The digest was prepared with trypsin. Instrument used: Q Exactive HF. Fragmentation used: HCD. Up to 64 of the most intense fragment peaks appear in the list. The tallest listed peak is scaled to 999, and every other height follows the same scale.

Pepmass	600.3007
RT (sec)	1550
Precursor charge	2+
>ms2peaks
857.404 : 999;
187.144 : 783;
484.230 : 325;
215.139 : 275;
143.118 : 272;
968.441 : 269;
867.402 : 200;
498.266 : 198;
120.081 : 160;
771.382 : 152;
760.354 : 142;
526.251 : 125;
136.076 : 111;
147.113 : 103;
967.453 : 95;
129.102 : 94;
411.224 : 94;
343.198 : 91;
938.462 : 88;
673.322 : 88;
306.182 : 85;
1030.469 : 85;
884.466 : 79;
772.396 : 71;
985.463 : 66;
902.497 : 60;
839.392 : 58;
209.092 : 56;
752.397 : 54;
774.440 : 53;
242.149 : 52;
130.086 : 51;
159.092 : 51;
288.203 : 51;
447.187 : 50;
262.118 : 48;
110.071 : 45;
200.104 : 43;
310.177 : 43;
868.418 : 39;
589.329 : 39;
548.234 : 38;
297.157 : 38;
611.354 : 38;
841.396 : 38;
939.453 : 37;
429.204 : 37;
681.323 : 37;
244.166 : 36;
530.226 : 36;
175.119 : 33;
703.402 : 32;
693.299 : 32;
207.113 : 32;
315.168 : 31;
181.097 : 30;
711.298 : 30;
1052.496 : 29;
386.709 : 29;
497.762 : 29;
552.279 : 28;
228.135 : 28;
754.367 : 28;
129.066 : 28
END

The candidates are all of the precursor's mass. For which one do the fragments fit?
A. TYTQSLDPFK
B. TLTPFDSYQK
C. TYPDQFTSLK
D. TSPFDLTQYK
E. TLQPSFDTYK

Result: E, TLQPSFDTYK. Looking at matched b and y ions, we get 2 for A, 3 for B, 1 for C, 3 for D and 11 for E.

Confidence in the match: very high
Matched peaks:
120.081,Imm-F
129.102,y1-18
130.086,y1-17
136.076,Imm-Y
147.113,y1
187.144,a2
215.139,b2
242.149,internal LQ
310.177,y2
343.198,b3
411.224,y3
429.204,y7^2
447.187,internal PSFD
484.230,y8-18^2
526.251,y4
548.234,internal PSFDT
673.322,y5
711.298,internal PSFDTY
760.354,y6
839.392,y7-18
857.404,y7
967.453,y8-18
968.441,y8-17
985.463,y8
Looks chimeric with: VSQIC[+57.0215]LPPER (2+, m/z 599.82): y1 175.119, b3 315.168, y4 498.266, y5 611.354, y6 771.382, y7 884.466